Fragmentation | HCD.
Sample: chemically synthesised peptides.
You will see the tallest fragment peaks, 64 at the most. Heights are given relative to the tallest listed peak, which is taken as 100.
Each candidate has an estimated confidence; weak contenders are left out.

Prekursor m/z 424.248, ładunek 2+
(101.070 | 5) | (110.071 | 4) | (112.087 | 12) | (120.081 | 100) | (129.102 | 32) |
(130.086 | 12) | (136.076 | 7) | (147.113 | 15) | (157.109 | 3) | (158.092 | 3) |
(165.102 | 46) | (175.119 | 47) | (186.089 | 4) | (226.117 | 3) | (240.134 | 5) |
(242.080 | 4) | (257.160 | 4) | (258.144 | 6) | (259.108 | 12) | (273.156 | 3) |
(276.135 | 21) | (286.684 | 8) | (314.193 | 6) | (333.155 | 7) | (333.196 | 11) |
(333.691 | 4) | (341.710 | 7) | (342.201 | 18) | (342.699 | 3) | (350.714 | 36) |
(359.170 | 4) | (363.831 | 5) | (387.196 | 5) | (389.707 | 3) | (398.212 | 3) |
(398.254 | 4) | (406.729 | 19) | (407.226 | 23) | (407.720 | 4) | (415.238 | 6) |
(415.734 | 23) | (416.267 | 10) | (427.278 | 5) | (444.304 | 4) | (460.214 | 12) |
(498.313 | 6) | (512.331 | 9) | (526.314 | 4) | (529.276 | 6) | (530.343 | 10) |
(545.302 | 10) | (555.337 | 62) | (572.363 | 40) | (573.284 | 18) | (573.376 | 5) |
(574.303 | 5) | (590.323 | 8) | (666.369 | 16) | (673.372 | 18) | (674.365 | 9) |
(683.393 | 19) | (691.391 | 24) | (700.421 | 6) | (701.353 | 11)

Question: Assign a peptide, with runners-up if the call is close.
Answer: FQGALRR, probability 95%

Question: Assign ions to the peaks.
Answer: 101.070 immonium Q, 112.087 immonium R-NH3, 120.081 immonium F, 157.109 y1-H2O, 158.092 y1-NH3, 175.119 y1, 259.108 b2-NH3, 276.135 b2, 286.684 y5^2, 314.193 y2-NH3, 333.155 b3, 342.201 y6-NH3^2, 350.714 y6^2, 398.254 internal-GALR, 415.734 prec-NH3^2, 427.278 y3-NH3, 444.304 y3, 498.313 y4-NH3, 555.337 y5-NH3, 572.363 y5, 673.372 b6, 683.393 y6-NH3, 700.421 y6